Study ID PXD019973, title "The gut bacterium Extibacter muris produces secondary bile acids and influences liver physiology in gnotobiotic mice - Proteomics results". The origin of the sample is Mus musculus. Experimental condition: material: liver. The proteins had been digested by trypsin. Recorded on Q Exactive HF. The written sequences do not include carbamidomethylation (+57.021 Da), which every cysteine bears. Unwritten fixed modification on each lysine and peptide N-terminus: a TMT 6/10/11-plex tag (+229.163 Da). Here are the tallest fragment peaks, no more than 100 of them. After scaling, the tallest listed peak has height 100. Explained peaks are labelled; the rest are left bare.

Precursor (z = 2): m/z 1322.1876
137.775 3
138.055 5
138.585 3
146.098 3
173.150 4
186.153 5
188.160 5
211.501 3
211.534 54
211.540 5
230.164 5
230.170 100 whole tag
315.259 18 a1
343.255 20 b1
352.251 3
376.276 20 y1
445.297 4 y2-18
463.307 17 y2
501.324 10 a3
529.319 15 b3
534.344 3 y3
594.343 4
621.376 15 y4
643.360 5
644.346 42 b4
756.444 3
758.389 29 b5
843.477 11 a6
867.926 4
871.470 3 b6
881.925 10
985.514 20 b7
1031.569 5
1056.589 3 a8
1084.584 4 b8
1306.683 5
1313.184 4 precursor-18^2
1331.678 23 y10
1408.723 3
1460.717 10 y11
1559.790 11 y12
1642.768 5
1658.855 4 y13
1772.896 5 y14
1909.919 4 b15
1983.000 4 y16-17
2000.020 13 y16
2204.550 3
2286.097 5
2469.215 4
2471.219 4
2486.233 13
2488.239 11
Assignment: LGEDNINVVEGNEQFISASK + a sodium ion in place of a proton (+21.982 Da) (site open), fairly high
From protein: Serine protease 1 (PRSS1, P00760)
Species: Bos taurus
Observed mass: 2642.361 Da